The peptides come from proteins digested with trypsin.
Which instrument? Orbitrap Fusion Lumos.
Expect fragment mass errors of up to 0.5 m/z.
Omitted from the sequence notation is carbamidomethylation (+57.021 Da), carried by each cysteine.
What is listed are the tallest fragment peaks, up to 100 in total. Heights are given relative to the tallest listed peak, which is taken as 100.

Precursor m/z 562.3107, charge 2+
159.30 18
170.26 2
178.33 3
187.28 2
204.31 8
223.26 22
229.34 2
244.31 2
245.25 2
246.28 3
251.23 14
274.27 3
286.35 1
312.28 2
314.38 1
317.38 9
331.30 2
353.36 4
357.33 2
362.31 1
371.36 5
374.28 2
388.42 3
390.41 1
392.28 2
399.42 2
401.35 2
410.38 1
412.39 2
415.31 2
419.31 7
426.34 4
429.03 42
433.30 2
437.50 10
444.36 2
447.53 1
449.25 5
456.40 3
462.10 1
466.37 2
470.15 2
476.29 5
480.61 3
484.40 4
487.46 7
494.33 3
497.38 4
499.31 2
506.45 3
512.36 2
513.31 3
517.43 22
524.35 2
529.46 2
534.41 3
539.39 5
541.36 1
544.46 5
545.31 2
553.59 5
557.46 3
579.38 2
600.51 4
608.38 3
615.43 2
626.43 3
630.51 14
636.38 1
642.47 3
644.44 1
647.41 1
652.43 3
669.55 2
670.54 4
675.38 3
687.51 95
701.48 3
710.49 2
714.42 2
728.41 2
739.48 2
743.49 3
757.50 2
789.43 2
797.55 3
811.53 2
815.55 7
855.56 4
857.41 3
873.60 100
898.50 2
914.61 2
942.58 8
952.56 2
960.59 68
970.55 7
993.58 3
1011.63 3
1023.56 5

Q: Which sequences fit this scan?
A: YSWGLSLLGK - 0.99

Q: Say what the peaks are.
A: y2 = 204.31, y3 = 317.38, y5 = 517.43, y6 = 630.51, y7 = 687.51, y8 = 873.60, y8++ = 437.50, y9 = 960.59, b2 = 251.23, b4 = 494.33, y7-NH3 = 670.54, y8-H2O = 855.56, y9-H2O = 942.58, b3-H2O = 419.31, b4-H2O = 476.29, a2 = 223.26, a4 = 466.37, immonium W = 159.30

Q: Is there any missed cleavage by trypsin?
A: No missed cleavages.

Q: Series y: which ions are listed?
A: y2, y3, y5, y6, y7, y8 and y9.

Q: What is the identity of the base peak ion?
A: The signal at m/z 873.60 is annotated y8: the last 8 residues (WGLSLLGK), charge 1+.